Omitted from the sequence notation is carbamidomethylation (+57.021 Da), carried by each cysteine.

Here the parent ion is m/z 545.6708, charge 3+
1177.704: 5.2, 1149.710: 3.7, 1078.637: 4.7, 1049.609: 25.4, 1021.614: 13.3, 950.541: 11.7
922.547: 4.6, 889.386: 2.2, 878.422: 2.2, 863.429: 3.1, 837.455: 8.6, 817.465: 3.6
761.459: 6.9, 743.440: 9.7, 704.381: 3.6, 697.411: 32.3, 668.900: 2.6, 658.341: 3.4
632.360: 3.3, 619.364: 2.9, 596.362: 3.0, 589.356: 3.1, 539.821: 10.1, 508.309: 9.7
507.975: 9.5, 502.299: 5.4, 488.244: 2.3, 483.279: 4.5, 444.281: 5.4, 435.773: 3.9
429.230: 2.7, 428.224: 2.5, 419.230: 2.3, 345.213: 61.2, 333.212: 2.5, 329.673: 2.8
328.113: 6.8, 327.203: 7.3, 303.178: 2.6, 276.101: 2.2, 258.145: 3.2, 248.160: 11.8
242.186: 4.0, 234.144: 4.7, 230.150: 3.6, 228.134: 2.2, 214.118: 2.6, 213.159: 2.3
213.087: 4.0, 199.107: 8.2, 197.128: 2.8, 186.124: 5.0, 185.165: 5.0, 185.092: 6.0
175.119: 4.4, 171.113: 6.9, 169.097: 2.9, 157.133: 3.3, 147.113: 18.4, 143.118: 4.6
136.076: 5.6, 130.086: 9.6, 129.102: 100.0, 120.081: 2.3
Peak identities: 147.113 (y1); 248.160 (y2); 345.213 (y3); 444.281 (y4); 619.364 (y12++); 668.900 (y13++); 697.411 (y14++); 761.459 (y15++); 507.975 (y15+++); 242.186 (b2); 1078.637 (b11); 539.821 (b11++); 596.362 (b12++); 129.102 (y1-H2O); 130.086 (y1-NH3); 230.150 (y2-H2O); 327.203 (y3-H2O); 428.224 (GVDR internal); 508.309 (y15+++ 13C)
Interpretation: IKGVDRPAIGAIVPTK
Confidence: almost certain, 99%
Close rivals: none in contention
Modified residues: none | Calculated monoisotopic mass: 1633.9879 Da | Mass error: +1.6 ppm | Matched intensity: 58% | Cleavages seen: 9 of 15 | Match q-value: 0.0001 | From protein: Phosphate acyltransferase (plsX, A3DDZ2) | Residues: 118-133 | Species: Acetivibrio thermocellus | Observed mass: 1633.991 Da

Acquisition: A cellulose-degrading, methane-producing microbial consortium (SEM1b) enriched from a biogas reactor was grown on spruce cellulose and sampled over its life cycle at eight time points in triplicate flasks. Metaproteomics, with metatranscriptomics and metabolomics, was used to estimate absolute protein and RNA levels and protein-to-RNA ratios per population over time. The sample: organism: SEM1b microbial consortium (Ruminiclostridium thermocellum, Coprothermobacter proteolyticus, Methanothermobacter thermautotrophicus and others); material: cells from culture; medium: spruce cellulose medium; time: 13 h. The peptides come from proteins digested with trypsin. Data were collected with HCD fragmentation on Q Exactive.